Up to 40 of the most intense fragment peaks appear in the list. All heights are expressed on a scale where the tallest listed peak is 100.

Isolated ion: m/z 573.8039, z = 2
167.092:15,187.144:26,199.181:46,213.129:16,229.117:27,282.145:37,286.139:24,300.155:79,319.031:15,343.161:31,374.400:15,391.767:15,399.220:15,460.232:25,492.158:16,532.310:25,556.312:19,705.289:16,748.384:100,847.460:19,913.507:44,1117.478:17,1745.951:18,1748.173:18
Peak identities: [(532.31, "y5"), (748.38, "y7"), (847.46, "y8"), (229.12, "b2"), (300.16, "b3"), (399.22, "b4"), (282.15, "b3-H2O")]
First choice: (fo)-ISAVTDSQLGK
Confidence in the match: outside chance, 35%
Neutral mass: 1145.593 Da

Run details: The sample derives from Flavobacterium johnsoniae. The sample: strain: CJ1827 (streptomycin-resistant derivative of ATCC 17061); material: cell lysate; medium: Casitone Yeast Extract (CYE); extract: anti-GFP co-immunoprecipitation after DSSO cross-linking. Proteins were proteolysed with trypsin. Mass spectrometer used: Q Exactive Plus. Fragment m/z values are singly charged equivalents where a charge could be assigned, and as recorded otherwise.